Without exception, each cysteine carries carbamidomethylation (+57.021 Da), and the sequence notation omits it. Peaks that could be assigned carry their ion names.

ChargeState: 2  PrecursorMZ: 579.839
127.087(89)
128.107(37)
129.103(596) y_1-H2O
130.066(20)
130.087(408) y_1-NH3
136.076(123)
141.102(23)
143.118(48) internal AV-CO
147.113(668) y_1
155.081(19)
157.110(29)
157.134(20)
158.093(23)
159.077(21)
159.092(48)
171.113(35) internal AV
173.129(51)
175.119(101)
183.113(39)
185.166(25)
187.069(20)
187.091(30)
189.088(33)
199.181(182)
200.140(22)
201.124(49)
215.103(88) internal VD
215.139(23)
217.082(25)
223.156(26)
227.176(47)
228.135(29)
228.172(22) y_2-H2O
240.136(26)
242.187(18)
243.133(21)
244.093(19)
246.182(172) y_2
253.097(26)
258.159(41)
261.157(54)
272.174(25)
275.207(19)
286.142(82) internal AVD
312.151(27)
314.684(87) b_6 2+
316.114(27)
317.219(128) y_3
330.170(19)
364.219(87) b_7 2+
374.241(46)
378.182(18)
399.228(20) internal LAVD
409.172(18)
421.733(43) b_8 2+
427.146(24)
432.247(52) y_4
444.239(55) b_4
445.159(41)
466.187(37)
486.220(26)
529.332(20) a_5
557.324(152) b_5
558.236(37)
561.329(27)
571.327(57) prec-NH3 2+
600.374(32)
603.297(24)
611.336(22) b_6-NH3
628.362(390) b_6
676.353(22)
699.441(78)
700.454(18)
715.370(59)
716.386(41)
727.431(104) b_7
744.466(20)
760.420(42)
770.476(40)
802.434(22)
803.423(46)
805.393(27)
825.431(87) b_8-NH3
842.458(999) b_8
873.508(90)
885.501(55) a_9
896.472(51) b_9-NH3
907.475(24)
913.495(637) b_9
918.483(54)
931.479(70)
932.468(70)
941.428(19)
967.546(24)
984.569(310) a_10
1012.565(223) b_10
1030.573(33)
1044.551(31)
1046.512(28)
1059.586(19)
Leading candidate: RGVMLAVDAVK (99%)
Modified residues: none | Elemental formula: C50H91N15O14S | Species: Bombyx mori | Neutral mass: 1157.663 Da | Order not fixed by the main ion series: R1-M4

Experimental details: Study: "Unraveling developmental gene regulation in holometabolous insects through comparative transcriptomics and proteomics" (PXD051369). Derived from Bombyx mori. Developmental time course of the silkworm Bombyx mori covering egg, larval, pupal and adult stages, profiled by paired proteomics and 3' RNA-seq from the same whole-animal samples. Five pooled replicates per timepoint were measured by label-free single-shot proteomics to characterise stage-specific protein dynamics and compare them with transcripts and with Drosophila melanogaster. Sample details: material: whole animal; time: pupa, day 3 post-pupation; stage: pupa. enzyme=trypsin. Mass spectrometer: Orbitrap Exploris 480. Fragmentation method: HCD.